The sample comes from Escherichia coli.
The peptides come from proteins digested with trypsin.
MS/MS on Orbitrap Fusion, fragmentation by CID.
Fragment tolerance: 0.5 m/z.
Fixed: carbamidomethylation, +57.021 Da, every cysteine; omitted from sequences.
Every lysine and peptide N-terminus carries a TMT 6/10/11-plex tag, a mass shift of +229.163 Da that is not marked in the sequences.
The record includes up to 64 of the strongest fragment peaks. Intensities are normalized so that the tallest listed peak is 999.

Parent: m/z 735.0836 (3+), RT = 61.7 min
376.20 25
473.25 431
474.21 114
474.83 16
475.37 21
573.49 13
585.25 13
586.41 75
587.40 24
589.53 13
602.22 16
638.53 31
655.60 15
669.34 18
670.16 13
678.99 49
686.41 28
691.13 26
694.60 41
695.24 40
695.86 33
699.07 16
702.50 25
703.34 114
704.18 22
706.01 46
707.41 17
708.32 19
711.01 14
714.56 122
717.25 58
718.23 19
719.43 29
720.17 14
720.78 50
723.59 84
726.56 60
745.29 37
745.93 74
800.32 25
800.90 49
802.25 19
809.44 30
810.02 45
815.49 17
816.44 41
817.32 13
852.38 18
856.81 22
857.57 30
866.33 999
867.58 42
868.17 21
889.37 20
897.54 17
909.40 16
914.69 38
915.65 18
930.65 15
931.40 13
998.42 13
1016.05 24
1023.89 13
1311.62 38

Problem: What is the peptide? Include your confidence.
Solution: GDTVTLNETDLTQIPK
Est. probability: 0.99
Other candidates: n/a

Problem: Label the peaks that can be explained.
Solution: 866.33 b14^2, 473.25 y2, 714.56 y4, 703.34 b5, 474.21 y2 isotope, 586.41 y3, 816.44 b6, 914.69 b15^2, 745.29 b12^2, 638.53 b10^2, 809.44 b13^2, 376.20 y1, 587.40 y3 isotope, 704.18 b5 isotope, 817.32 b6 isotope

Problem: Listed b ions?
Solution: b5, b6, b10, b12, b13, b14 and b15.

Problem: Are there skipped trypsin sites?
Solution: No missed sites.

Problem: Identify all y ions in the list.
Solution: y1, y2, y3 and y4.

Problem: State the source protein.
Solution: Acid stress chaperone HdeB (hdeB, P0AET2), residues 67 to 82.